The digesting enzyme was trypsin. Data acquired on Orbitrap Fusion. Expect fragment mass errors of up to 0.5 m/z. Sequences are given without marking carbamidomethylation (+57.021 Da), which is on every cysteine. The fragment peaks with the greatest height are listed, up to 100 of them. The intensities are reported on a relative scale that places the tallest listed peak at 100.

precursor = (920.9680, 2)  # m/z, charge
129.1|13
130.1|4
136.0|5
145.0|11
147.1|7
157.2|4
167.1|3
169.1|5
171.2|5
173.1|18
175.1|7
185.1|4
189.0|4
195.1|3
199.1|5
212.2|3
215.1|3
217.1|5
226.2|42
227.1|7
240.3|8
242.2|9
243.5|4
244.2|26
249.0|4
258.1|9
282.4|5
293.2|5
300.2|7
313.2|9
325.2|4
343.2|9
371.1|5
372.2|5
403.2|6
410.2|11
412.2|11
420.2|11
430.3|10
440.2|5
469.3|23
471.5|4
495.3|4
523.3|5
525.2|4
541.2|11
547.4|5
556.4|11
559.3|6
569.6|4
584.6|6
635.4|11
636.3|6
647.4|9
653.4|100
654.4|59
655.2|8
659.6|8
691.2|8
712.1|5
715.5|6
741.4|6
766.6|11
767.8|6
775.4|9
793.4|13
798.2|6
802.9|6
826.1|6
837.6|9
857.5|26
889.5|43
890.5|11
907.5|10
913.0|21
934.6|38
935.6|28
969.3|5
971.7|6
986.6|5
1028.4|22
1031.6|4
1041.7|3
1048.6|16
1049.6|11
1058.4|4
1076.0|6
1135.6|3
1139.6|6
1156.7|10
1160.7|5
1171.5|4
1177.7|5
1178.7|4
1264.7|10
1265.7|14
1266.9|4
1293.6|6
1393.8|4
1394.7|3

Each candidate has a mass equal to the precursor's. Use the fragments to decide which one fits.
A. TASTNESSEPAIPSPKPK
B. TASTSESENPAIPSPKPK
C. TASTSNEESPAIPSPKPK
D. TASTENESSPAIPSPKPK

Option B, TASTSESENPAIPSPKPK. Matched fragment ions of the b and y series: 13 for A, 18 for B, 14 for C and 12 for D.

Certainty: 99%
Peaks accounted for:
y1-18 129.1
a2 145.0
y1 147.1
b2 173.1
y2-18 226.2
b3-18 242.2
y2 244.2
b4-18 343.2
y3 372.2
a5 420.2
b5-18 430.3
y4 469.3
y5 556.4
b6-18 559.3
y6-18 635.4
y6 653.4
y7 766.6
b8-18 775.4
b8 793.4
y8 837.6
y9 934.6
y9+i 935.6
y10-17 1031.6
y10 1048.6
y10+i 1049.6
b11-17 1058.4
y11-17 1160.7
b12-17 1171.5
y11 1177.7
y11+i 1178.7
y12 1264.7
y13 1393.8
y13+i 1394.7